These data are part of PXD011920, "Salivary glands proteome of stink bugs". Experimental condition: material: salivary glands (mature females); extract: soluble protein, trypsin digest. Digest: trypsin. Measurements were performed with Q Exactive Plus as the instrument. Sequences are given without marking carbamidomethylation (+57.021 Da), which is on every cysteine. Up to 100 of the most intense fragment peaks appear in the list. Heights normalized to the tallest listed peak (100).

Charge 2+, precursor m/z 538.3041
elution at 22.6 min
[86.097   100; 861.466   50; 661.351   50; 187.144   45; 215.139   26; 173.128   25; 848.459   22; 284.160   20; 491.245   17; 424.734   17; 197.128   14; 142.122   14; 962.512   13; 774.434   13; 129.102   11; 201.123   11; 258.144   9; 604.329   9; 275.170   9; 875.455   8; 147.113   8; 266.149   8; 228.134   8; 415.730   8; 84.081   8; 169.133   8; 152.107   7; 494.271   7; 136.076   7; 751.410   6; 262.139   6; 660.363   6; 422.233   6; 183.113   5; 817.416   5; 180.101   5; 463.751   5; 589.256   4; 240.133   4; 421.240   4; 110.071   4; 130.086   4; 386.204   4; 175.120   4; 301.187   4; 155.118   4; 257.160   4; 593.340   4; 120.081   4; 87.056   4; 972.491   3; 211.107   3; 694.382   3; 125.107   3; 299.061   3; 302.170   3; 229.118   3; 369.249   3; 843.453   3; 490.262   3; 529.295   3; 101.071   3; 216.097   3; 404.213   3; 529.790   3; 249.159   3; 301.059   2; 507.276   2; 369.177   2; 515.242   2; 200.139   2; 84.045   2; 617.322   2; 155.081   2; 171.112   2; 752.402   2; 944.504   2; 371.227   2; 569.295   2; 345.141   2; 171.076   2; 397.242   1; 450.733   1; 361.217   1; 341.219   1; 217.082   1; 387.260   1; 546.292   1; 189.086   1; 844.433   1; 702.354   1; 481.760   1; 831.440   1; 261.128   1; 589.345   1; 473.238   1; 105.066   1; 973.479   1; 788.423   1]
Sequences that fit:
  LTSLGLSEQK: very high, 99%
Mods: none | Calculated monoisotopic mass: 1074.5921 Da | Observed mass: 1074.594 Da | Stretches of unproven order: none
Ions assigned: 86.097 = imm(L/I), 861.466 = y8, 661.351 = y6, 187.144 = a2, 215.139 = b2, 284.160 = b3-18, 491.245 = y4, 197.128 = b2-18, 962.512 = y9, 774.434 = y7, 129.102 = y1-18, 258.144 = y2-17, 604.329 = y5, 275.170 = y2, 147.113 = y1, 84.081 = imm(K-17), 422.233 = y8-18^2+, 130.086 = y1-17, 386.204 = y3-18, 257.160 = y2-18, 302.170 = b3, 843.453 = y8-18, 529.295 = precursor-18^2+, 101.071 = imm(Q), 404.213 = y3, 529.790 = precursor-17^2+, 84.045 = imm(E-18), 171.112 = internal-LG, 944.504 = y9-18, 371.227 = internal-SLGL, 345.141 = internal-SEQ, 171.076 = internal-TS-18, 397.242 = b4-18, 217.082 = internal-SE, 189.086 = internal-TS, 844.433 = y8-17, 481.760 = y9^2+, 473.238 = y4-18
Likely co-fragmented peptide: SISQAVESVR/2 at m/z 538.29, with 175.120 = y1, 201.123 = b2, 361.217 = y3, 490.262 = y4, 660.363 = y6, 788.423 = y7, 875.455 = y8